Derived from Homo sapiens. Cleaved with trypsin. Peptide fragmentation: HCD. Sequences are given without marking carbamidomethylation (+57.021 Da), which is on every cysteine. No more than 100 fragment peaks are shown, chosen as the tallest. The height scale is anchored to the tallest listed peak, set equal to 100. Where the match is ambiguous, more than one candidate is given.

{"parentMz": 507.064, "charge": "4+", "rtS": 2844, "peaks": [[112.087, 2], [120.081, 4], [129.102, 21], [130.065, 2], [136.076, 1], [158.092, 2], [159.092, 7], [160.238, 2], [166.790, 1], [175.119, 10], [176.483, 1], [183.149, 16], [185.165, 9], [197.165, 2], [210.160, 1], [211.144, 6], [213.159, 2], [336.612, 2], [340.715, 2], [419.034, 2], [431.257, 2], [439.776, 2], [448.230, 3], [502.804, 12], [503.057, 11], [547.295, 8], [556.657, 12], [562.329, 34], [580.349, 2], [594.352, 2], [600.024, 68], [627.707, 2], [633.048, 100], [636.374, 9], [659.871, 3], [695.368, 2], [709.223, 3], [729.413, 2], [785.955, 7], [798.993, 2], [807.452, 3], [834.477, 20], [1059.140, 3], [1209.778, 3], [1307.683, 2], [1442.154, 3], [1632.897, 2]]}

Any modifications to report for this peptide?
No modifications to list.

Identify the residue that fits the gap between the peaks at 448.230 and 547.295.
Taking the difference yields 99.065, in agreement with valine (V), residue mass 99.068.

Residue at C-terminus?
R (arginine).

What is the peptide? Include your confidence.
KVLPLRLQNRLFVSWR
Confidence: secure

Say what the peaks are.
112.087 is imm R-NH3, 120.081 is imm F, 158.092 is y1-NH3, 159.092 is imm W, 175.119 is y1, 185.165 is internal VL-CO, 210.160 is b2-H2O, 211.144 is b2-NH3, 213.159 is internal VL, 448.230 is y3, 502.804 is prec-NH3^4+, 503.057 is prec-NH3^4+ 13C, 547.295 is y4, 562.329 is y13^3+, 600.024 is y14^3+, 633.048 is y15^3+, 659.871 is y10^2+, 729.413 is y11-NH3^2+, 785.955 is y12-NH3^2+, 807.452 is y6, 834.477 is y13-NH3^2+

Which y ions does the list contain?
y1, y3, y4, y6, y10, y13, y14 and y15.

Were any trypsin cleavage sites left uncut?
Missed after K1, R6 and R10; count 3.

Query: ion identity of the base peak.
The signal at m/z 633.048 is annotated y15^3+: the last 15 residues (VLPLRLQNRLFVSWR), charge 3+.

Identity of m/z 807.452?
m/z 807.452 is due to y6, that is, the last 6 residues (LFVSWR), charge 1+.